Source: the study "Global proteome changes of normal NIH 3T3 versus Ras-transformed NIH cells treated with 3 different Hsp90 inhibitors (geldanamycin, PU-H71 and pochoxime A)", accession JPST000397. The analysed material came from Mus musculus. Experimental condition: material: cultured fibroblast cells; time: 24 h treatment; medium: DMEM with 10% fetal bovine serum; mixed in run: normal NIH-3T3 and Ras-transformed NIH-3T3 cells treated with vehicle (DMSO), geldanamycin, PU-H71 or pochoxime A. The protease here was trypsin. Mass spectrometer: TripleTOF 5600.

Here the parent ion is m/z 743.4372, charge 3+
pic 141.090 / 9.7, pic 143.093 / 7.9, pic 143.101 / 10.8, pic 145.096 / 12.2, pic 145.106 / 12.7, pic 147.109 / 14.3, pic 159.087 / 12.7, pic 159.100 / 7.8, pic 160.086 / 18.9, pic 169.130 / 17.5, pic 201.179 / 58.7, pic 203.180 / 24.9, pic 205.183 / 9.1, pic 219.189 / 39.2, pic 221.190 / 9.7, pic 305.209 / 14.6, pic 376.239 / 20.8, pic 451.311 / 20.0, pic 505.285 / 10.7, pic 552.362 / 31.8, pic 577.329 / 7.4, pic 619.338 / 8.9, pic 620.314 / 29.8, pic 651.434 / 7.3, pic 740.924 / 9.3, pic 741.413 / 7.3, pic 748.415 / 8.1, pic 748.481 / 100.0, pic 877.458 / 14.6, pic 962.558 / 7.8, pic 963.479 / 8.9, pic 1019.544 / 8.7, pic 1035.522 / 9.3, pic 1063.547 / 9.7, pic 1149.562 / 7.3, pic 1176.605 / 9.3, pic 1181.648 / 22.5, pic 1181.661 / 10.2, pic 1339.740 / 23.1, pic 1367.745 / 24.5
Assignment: [+304.2054]-AEDK[+304.2054]EWIPVTK[+304.2054] (99%)
Modified residues: an iTRAQ 8-plex tag on the N-terminus, an iTRAQ 8-plex tag on K4 and an iTRAQ 8-plex tag on K11
Chemical formula: C81[13C]21H166N23[15N]3O28
Theoretical neutral mass: 2227.2980 Da
Precursor error: -3.7 ppm
Intensity explained: 40%
Bonds covered: 8 of 10
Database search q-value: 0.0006
Source protein: Small ribosomal subunit protein uS5 (Rps2, P25444)
Organism: Mus musculus
Precursor neutral mass: 2227.290 Da
Annotated peaks:
- 305.21: intact tag
- 451.31: y1
- 505.29: b2
- 552.36: y2
- 620.31: b3
- 651.43: y3
- 740.92: b7²⁺
- 748.48: y4
- 1181.66: b5
- 1339.74: a6
- 1367.75: b6